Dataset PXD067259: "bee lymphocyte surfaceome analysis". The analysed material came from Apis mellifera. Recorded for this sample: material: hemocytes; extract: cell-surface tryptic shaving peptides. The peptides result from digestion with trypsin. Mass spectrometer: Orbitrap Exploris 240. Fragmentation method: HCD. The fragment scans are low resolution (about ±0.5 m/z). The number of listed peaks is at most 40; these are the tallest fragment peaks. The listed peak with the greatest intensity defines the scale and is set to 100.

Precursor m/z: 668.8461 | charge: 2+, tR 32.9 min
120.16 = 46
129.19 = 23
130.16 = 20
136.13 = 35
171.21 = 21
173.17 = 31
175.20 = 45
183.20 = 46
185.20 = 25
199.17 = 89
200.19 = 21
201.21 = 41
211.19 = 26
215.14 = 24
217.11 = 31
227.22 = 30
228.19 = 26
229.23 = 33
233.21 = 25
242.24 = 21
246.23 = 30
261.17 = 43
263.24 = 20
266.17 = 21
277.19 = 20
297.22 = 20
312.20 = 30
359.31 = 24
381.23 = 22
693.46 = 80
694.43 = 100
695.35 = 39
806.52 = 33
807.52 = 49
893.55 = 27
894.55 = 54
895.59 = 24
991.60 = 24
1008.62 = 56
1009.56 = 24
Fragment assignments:
y1	175.20
y2	246.23
y3	359.31
y6	693.46
y7	806.52
y8	893.55
b2	217.11
y2-NH3	229.23
b2-H2O	199.17
b3-H2O	312.20
immonium Y	136.13
Likeliest peptide: ESLNSLGNYLAR (prob. 99%)
Mods: none
Chemical formula: C57H93N17O20
Precursor error: -0.5 ppm
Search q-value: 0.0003
Source protein: Procollagen-lysine,2-oxoglutarate 5-dioxygenase 3 isoform X3 (LOC100578909, A0A7M7IH56)
Taxon: Apis mellifera
Precursor neutral mass: 1335.678 Da
Stretches of unproven order: E1-S2, L3-N4, G7-Y9